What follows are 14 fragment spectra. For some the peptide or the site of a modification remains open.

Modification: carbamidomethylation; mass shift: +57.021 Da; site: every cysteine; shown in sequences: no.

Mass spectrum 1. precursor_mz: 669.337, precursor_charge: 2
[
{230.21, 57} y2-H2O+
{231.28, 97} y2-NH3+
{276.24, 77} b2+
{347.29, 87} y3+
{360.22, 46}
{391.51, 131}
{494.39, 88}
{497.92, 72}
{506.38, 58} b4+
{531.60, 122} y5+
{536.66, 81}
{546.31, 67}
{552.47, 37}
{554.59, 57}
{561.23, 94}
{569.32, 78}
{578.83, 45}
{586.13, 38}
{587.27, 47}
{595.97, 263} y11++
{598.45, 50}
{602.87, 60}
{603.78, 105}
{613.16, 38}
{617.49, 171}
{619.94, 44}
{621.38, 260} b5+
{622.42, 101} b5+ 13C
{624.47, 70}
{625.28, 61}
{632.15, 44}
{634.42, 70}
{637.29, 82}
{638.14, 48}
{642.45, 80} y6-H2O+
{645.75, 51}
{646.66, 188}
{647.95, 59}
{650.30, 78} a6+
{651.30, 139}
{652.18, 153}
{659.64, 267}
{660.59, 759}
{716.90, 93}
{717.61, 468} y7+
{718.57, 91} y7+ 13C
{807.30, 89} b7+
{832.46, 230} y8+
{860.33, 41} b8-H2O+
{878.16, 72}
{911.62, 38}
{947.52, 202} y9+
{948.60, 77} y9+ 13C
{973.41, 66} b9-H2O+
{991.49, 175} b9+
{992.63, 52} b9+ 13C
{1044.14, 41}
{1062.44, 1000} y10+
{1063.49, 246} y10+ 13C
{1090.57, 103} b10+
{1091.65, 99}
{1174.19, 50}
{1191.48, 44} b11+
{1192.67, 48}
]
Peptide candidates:
  FKDDDGEAIVTK (confident)
Molecular formula: C58H92N14O22; Organism: Serendipita vermifera

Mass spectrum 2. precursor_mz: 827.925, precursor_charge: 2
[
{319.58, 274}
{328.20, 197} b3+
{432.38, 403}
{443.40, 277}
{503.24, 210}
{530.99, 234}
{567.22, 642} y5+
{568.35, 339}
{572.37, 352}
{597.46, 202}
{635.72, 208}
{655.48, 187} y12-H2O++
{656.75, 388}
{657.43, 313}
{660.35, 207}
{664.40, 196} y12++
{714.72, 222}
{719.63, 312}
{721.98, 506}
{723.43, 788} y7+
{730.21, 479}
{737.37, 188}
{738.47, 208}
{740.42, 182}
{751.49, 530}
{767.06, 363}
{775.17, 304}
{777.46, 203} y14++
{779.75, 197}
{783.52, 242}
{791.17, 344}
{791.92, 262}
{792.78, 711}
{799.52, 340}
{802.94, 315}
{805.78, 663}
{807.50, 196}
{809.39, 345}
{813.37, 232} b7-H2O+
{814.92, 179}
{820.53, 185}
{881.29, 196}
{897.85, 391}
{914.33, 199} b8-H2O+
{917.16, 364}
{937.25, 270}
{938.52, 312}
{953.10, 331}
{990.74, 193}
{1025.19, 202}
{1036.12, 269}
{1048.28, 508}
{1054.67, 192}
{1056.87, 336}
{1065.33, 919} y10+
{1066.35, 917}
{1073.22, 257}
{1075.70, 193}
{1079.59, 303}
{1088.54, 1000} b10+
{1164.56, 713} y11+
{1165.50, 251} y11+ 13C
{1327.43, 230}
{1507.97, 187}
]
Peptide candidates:
  TPEYVQITGVGDFTK (confident)
Molecular formula: C75H115N17O25; Organism: Serendipita vermifera

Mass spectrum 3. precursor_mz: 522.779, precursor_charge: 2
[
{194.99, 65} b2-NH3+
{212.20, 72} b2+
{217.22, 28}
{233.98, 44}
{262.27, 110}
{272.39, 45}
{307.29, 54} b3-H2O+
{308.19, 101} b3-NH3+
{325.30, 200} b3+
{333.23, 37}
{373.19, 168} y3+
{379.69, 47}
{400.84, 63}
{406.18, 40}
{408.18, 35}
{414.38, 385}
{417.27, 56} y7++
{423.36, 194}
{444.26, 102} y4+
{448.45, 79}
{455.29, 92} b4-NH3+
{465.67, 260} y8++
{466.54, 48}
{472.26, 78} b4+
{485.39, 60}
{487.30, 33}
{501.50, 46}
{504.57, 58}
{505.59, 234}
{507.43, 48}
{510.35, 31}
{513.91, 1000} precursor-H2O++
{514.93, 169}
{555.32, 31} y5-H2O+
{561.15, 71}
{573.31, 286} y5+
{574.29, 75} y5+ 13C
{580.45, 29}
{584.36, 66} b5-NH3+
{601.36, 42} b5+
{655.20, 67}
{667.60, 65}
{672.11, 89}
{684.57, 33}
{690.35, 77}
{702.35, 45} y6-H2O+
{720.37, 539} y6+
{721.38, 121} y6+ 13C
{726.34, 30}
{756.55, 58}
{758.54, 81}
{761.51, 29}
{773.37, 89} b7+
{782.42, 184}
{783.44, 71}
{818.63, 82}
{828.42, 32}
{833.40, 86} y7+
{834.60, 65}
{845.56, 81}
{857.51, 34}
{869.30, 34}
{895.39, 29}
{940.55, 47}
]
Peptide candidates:
  NPLFEATPR (confident)
Molecular formula: C47H73N13O14

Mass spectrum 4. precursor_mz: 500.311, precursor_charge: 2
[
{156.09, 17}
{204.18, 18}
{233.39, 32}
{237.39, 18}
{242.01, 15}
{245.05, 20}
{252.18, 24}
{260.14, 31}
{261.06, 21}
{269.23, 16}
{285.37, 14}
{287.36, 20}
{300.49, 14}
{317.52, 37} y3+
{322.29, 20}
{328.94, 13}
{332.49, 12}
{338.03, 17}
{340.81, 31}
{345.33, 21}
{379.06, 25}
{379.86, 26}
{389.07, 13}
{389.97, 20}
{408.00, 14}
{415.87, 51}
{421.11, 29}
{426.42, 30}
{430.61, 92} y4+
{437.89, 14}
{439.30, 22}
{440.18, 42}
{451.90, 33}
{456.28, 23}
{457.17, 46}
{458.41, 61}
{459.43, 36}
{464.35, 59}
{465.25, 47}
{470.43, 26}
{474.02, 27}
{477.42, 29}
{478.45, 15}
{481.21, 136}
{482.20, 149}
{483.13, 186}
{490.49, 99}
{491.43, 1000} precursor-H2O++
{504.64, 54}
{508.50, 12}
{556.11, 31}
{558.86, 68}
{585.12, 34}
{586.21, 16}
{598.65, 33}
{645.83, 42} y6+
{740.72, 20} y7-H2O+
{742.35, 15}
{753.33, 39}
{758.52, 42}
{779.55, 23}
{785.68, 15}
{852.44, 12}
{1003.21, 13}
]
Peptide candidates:
  QLLNTLIGK (fairly confident)
Molecular formula: C45H82N12O13; Organism: Serendipita vermifera

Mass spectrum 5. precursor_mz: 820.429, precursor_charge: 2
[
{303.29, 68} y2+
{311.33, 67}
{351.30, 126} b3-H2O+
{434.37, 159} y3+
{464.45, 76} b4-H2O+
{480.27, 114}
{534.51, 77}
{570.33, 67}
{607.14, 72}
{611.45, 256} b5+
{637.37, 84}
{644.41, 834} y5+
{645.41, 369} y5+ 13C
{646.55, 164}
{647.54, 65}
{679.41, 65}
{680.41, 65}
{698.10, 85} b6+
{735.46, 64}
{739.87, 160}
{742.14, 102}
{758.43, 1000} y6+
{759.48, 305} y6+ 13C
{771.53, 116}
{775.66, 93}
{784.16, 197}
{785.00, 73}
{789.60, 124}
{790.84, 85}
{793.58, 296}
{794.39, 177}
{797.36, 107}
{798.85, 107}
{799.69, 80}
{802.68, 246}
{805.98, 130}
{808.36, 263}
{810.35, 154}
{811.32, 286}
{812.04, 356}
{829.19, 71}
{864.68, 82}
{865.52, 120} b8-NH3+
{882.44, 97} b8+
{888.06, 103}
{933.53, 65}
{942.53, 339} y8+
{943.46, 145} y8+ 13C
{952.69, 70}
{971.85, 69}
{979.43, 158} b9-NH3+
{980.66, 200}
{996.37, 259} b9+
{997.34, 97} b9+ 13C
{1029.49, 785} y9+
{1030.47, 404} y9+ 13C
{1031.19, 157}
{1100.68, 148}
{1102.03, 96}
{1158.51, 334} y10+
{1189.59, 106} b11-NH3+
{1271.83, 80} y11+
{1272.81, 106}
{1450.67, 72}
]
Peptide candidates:
  [Gln->pyro-Glu]-QKELESIANPIMQR (confident)
Molecular formula: C70H118N20O23S; Organism: Serendipita vermifera

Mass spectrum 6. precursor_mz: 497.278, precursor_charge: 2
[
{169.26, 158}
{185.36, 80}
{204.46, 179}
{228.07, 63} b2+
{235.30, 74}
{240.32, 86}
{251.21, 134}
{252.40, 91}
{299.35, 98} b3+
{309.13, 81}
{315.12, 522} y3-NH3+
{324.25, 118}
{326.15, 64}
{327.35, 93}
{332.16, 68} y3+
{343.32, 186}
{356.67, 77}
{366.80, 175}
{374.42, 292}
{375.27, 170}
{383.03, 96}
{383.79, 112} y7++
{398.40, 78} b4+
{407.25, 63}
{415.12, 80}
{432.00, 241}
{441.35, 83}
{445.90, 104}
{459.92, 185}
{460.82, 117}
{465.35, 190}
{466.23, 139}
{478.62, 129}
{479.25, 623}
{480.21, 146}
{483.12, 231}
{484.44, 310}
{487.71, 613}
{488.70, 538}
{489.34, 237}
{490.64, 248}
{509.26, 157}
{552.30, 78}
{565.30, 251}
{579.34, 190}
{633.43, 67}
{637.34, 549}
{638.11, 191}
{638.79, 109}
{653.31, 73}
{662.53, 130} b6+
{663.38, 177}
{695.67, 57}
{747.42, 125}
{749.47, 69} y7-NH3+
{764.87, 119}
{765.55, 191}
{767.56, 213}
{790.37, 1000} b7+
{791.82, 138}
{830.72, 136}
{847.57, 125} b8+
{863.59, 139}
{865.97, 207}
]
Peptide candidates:
  RAAVTYQGK (fairly confident)
Molecular formula: C43H72N14O13; Organism: Serendipita vermifera

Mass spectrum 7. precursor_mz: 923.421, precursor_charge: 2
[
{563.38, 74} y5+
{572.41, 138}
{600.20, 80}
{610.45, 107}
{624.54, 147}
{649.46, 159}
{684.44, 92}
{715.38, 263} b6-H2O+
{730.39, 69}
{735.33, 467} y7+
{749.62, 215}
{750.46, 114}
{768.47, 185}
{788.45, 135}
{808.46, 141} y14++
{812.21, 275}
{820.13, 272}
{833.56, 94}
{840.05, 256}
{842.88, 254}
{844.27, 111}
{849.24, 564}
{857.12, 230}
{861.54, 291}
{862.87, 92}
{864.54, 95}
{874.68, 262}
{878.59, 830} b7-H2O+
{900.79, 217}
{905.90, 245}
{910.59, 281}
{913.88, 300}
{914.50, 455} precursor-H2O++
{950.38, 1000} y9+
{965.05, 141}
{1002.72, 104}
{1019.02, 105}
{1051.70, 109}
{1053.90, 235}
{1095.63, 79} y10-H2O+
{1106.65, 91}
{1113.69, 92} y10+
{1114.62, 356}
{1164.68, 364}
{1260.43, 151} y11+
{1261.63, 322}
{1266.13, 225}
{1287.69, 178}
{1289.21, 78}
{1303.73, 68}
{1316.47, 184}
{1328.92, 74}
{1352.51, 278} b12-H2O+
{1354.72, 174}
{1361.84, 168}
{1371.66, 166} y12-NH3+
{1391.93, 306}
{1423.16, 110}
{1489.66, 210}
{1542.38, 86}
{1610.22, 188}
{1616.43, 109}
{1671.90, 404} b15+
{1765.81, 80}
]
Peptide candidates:
  ETINQFYSQATSGDER (confident)
Molecular formula: C77H116N22O31; Organism: Serendipita vermifera

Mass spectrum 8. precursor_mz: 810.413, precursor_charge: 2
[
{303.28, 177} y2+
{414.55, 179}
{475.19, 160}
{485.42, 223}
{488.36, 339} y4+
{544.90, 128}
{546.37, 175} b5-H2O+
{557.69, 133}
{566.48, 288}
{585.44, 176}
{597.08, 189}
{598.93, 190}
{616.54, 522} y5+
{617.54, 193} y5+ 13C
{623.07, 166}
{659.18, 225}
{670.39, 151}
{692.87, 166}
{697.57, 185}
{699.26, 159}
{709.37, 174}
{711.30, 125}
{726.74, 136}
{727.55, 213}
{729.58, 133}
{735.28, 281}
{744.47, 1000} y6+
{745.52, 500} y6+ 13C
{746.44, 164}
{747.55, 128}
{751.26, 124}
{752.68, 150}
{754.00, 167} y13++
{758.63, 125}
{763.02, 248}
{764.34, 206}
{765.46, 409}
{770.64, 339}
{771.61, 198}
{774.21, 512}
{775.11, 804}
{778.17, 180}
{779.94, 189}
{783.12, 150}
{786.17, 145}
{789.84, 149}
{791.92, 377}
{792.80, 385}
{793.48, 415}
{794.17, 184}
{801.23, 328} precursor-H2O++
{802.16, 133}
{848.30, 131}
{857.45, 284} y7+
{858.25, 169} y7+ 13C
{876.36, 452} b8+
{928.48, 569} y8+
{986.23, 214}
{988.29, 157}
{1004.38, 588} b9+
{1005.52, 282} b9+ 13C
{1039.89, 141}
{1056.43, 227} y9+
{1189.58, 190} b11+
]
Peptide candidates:
  LAESYQAIQQGQQR (confident)
Molecular formula: C68H110N22O24; Organism: Serendipita vermifera

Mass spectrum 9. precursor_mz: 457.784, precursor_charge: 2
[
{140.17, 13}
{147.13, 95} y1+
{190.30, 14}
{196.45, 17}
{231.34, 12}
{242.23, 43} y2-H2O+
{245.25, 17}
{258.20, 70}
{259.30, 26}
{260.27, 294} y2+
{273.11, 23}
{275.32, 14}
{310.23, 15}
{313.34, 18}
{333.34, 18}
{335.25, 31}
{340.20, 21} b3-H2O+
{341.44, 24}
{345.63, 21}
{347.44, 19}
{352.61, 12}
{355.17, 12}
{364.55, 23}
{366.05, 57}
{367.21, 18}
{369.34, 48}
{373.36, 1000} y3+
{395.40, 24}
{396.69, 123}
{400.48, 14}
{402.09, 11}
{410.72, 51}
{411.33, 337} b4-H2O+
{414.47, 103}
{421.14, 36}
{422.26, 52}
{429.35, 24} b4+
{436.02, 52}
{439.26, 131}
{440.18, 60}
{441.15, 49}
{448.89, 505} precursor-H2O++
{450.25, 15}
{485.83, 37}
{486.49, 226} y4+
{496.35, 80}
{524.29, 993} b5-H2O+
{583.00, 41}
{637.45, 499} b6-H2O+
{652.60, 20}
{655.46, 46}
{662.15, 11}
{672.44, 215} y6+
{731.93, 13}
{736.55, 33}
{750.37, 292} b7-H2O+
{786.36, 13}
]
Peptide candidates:
  EIDALLIK (confident)
Molecular formula: C42H75N9O13; Organism: Serendipita vermifera

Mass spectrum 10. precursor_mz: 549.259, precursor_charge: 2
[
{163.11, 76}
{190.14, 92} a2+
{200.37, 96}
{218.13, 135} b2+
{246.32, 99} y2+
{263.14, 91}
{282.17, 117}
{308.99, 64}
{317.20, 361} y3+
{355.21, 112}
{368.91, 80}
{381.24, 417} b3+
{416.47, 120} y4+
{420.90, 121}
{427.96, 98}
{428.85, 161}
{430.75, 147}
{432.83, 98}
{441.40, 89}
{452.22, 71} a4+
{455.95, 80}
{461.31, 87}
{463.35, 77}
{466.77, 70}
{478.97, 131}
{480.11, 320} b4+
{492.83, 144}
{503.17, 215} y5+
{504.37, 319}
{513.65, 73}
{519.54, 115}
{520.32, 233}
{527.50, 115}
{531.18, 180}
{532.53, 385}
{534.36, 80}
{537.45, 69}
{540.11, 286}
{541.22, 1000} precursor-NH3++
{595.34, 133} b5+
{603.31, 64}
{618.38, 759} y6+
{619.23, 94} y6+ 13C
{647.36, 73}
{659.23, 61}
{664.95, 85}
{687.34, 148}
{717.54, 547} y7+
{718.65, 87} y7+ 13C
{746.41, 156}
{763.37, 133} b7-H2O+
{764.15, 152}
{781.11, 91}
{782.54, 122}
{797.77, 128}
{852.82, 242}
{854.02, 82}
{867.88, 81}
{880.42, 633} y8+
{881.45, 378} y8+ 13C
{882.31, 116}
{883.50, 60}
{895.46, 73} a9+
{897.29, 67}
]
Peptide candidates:
  GCYVDSVAAR (confident)
Molecular formula: C45H72N14O16S; Organism: Serendipita vermifera

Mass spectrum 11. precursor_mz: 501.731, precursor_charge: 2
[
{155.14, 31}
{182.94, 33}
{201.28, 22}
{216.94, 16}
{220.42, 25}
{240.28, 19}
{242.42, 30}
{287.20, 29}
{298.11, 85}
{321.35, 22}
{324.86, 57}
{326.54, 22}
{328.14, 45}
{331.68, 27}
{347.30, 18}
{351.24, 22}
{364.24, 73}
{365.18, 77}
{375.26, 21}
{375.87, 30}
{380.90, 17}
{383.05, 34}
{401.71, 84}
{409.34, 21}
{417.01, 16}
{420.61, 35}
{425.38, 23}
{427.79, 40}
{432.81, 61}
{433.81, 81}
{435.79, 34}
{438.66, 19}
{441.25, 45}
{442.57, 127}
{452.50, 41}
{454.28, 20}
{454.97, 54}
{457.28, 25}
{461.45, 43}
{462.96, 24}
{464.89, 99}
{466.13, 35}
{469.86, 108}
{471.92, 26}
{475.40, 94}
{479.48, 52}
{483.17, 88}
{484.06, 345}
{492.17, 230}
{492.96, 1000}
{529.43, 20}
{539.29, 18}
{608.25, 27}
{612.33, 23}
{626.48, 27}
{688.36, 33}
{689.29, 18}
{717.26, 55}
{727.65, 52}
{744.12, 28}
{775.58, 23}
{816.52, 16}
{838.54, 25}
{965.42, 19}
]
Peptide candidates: none found

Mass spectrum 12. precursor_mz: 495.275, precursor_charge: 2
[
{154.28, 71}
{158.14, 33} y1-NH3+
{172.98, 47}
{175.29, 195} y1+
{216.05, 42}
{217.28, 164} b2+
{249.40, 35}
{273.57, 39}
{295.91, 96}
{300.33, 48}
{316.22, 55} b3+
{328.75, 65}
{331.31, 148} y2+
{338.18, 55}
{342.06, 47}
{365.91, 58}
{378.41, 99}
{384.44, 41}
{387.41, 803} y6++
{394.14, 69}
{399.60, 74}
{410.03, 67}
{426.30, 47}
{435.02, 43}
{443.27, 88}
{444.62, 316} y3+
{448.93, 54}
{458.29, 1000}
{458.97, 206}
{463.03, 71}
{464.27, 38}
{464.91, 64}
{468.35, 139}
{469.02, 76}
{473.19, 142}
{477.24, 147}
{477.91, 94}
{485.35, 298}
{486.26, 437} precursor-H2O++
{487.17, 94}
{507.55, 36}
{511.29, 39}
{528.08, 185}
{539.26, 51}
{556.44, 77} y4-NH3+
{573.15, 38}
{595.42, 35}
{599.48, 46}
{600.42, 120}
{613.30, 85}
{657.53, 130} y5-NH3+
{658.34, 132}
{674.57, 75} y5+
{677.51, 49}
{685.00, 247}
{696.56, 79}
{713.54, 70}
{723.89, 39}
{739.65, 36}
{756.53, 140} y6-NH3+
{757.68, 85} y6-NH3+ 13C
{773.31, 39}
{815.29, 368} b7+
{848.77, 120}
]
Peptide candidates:
  SEVTELRR (leaning)

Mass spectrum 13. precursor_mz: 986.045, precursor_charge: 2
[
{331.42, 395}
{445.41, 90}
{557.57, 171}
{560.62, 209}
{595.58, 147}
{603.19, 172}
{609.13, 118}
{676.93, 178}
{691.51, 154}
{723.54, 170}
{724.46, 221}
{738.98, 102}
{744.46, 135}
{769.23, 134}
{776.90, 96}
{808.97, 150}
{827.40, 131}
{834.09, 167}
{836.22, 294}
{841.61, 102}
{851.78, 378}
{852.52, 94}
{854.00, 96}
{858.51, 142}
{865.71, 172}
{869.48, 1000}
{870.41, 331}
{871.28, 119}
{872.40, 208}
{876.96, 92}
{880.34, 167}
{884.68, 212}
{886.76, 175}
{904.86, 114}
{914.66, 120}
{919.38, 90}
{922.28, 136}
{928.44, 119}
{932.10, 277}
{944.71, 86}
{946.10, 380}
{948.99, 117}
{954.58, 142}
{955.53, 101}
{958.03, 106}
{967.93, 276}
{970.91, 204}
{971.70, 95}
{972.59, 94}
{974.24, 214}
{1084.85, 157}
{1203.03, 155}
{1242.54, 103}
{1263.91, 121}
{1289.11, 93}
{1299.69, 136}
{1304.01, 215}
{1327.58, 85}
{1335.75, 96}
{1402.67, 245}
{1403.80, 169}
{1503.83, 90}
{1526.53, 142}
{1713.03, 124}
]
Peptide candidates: unknown

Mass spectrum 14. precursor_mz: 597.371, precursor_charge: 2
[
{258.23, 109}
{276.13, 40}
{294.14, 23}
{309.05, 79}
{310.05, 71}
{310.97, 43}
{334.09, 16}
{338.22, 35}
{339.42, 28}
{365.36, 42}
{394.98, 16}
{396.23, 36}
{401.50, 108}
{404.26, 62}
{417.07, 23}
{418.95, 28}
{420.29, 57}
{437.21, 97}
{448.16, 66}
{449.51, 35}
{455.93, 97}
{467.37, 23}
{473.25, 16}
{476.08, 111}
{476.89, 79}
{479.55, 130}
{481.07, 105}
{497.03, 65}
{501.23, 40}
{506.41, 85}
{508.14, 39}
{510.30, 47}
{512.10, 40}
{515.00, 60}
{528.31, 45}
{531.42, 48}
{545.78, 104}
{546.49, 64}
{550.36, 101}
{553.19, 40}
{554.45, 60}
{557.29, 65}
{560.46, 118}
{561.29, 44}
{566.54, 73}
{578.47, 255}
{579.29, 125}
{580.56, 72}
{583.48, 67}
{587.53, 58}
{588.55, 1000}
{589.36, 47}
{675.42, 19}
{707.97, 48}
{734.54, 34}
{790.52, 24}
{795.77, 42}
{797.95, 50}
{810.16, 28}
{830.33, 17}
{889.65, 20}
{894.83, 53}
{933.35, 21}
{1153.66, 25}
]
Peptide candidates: no reliable match

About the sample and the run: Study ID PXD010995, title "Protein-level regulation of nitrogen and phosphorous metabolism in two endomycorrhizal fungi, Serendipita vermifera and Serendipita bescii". In terms of species, the sample is from Serendipita vermifera MAFF 305830. The protease used was trypsin. Fragments were measured at unit resolution, so match them within 0.5 m/z.